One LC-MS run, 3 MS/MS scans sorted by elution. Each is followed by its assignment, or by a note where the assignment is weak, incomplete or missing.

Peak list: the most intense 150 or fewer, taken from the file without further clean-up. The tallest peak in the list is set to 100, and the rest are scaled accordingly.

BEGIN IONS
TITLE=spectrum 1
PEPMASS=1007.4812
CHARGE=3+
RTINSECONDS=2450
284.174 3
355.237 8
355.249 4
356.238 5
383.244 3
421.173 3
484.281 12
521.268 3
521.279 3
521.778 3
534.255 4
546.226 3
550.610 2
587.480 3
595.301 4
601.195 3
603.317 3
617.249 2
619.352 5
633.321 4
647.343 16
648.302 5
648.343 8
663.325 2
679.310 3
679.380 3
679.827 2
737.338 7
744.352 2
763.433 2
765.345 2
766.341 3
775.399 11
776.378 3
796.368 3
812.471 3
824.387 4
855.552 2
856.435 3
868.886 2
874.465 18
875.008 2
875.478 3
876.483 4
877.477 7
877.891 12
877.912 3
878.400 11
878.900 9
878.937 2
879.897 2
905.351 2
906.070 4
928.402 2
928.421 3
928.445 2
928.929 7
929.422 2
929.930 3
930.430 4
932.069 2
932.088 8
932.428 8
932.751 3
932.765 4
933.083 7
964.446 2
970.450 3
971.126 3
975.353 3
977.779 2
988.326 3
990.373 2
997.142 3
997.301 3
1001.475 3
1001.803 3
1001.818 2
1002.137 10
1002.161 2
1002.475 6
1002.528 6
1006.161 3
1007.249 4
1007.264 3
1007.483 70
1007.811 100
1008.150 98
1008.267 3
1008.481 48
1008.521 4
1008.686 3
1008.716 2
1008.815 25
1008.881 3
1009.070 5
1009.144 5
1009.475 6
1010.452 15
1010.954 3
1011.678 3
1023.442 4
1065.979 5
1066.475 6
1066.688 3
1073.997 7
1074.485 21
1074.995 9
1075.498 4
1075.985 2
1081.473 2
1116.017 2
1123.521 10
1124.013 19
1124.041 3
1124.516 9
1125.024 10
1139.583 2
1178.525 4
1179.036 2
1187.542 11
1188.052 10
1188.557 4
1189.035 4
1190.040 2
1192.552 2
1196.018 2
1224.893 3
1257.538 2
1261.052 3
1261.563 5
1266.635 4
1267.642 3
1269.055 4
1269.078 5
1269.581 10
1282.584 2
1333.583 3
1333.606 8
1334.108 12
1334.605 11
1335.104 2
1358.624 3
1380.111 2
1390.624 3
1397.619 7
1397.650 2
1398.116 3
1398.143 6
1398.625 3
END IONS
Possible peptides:
1. ILQEYQVQYTPQGDSDN(deam)GKENQTVHK [about even, 50%]
2. ILQEYQVQYTPQGDSDNGKEN(deam)QTVHK [less likely, 15%]
3. ILQEYQVQYTPQGDSDNGKENQ(deam)TVHK [less likely, 10%]
4. another sequence or form [less likely, 25%]
Annotation (first sequence):
y2	284.174
b3	355.237
y3	383.244
int QEY	421.173
b4	484.281
int LQEY	534.255
b5	647.343
b5+i	648.343
y12²⁺	679.310
y14²⁺	765.345
b6	775.399
y16-H2O²⁺	868.886
b7	874.465
y16²⁺	877.891
y16²⁺+i	878.400
y16²⁺+2i	878.900
y17²⁺	928.421
y17²⁺+i	928.929
y24³⁺	932.088
y24³⁺+i	932.428
y24³⁺+2i	932.765
precursor-H2O³⁺	1001.475
precursor-H2O³⁺+i	1001.803
precursor-H2O³⁺+i	1001.818
precursor-H2O³⁺+2i	1002.137
precursor-H2O³⁺+2i	1002.161
precursor-H2O³⁺+3i	1002.475
b8	1002.528
precursor³⁺	1007.483
precursor³⁺+i	1007.811
precursor³⁺+2i	1008.150
precursor³⁺+3i	1008.481
y19²⁺	1073.997
b19-H2O²⁺	1074.485
b19-H2O²⁺+i	1074.995
b19-H2O²⁺+2i	1075.498
y20²⁺	1123.521
y21-H2O²⁺	1178.525
y21-H2O²⁺+i	1179.036
y21²⁺	1187.542
y21²⁺+i	1188.052
y21²⁺+2i	1188.557
b21-H2O²⁺	1196.018
b10	1266.635
b10+i	1267.642
b22²⁺	1269.078
b22²⁺+i	1269.581
y23²⁺	1333.606
y23²⁺+i	1334.108
y23²⁺+2i	1334.605
y23²⁺+3i	1335.104
y24²⁺	1397.619
y24²⁺+i	1398.116
y24²⁺+2i	1398.625

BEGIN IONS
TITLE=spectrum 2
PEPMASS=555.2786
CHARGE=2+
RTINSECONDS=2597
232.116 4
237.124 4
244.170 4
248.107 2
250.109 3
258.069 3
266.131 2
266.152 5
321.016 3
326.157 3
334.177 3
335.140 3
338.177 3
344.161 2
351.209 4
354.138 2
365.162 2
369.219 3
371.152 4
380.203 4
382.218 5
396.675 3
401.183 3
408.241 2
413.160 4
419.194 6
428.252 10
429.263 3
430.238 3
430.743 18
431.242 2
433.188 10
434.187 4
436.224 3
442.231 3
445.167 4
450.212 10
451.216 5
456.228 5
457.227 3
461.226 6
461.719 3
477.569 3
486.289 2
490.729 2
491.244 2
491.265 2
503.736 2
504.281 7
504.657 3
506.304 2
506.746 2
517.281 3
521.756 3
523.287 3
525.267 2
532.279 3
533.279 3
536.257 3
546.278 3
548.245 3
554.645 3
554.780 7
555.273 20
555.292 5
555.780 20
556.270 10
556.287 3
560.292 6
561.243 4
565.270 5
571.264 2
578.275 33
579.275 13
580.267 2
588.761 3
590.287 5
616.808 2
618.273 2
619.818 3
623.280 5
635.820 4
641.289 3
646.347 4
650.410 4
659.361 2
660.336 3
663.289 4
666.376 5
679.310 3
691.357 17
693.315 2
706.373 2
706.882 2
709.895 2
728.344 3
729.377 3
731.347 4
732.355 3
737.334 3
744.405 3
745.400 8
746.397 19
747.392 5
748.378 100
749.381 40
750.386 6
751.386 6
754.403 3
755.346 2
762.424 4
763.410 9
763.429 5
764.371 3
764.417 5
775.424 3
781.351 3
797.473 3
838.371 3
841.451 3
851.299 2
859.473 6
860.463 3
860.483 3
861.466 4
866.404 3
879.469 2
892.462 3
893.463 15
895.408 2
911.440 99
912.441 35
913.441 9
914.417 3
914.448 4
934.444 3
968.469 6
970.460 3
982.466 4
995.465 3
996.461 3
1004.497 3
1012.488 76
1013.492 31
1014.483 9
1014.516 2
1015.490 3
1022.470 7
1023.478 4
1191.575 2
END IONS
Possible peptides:
1. PTYGLQC(pam)TR [almost certain, 99%]
Modified residues: propionamide on C7; Elemental formula: C47H76N14O15S; Specificity: one end was not made by the enzyme; Residues whose order the peaks leave open: C7-R9
Annotation:
a3	334.177
b3-H2O	344.161
b4-H2O	401.183
b4	419.194
y3-NH3	433.188
y3-NH3+i	434.187
y3	450.212
y3+i	451.216
y7²⁺	456.228
a5	504.281
y8²⁺	506.746
b5	532.279
precursor-H2O²⁺	546.278
precursor²⁺	555.273
precursor²⁺+i	555.780
precursor²⁺+2i	556.287
y4-NH3	561.243
y4	578.275
y4+i	579.275
b6	660.336
y5	691.357
y6-NH3	731.347
y6-NH3+i	732.355
y6	748.378
y6+i	749.381
y6+2i	750.386
y7	911.440
y7+i	912.441
y7+2i	913.441
y7+3i	914.448
y8-NH3	995.465
y8-NH3+i	996.461
y8	1012.488
y8+i	1013.492

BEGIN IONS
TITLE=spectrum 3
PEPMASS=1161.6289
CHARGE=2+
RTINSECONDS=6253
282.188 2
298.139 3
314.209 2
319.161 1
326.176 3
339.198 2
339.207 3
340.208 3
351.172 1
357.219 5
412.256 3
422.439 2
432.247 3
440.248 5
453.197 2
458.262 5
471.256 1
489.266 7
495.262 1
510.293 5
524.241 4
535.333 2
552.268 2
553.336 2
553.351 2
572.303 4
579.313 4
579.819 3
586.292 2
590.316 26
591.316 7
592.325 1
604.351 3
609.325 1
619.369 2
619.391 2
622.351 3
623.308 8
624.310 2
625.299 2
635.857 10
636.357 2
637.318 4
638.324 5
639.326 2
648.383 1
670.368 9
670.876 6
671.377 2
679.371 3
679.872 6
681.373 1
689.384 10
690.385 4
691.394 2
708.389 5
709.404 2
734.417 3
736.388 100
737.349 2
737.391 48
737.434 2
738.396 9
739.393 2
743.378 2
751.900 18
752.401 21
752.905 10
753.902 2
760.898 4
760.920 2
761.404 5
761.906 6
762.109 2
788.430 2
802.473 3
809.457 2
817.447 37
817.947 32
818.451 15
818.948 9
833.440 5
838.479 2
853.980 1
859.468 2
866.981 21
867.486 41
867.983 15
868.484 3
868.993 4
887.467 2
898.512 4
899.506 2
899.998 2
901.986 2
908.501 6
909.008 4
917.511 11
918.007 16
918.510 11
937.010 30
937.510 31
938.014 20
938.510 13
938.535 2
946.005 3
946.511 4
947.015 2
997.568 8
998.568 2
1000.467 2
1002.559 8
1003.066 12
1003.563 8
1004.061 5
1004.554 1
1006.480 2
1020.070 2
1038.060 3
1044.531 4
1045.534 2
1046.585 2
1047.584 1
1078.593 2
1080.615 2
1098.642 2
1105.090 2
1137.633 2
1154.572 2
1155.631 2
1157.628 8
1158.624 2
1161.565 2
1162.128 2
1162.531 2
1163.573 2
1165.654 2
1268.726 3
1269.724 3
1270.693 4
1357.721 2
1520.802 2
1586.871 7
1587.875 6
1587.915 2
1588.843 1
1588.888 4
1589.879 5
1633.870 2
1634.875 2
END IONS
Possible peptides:
1. VPEPEAIPPNILSYLVTGISVN [almost certain, 98%]
Modified residues: none; Elemental formula: C107H172N24O33; Specificity: one end was not made by the enzyme; Residues whose order the peaks leave open: V1-E3, P4-E5, P9-N10, S20-N22
Annotation:
int PEA	298.139
int ILS	314.209
y3	319.161
b3	326.176
y4	432.247
int PEPE	453.197
y5-H2O	471.256
y5	489.266
b5	552.268
y6-H2O	572.303
y6	590.316
y6+i	591.316
y6+2i	592.325
b6	623.308
b6+i	624.310
int PEPEAI	637.318
y7	689.384
y7+i	690.385
y7+2i	691.394
a7	708.389
b7	736.388
b7+i	737.391
b7+2i	738.396
b7+3i	739.393
y8	802.473
b8	833.440
b10	1044.531
b10+i	1045.534
b11	1157.628
b11+i	1158.624
y11	1165.654
b12	1270.693
b13	1357.721
b14	1520.802
y15	1586.871
y15+i	1587.875
y15+2i	1588.888
y15+3i	1589.879
b15	1633.870
b15+i	1634.875

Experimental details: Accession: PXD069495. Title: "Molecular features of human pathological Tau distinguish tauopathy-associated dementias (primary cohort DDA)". Organism(s): Homo sapiens. Conditions of this sample: material: cerebral cortex; clinical group: Alzheimer disease; extract: sarkosyl-insoluble fraction. Proteolytic enzyme: trypsin. Source instrument: timsTOF Pro.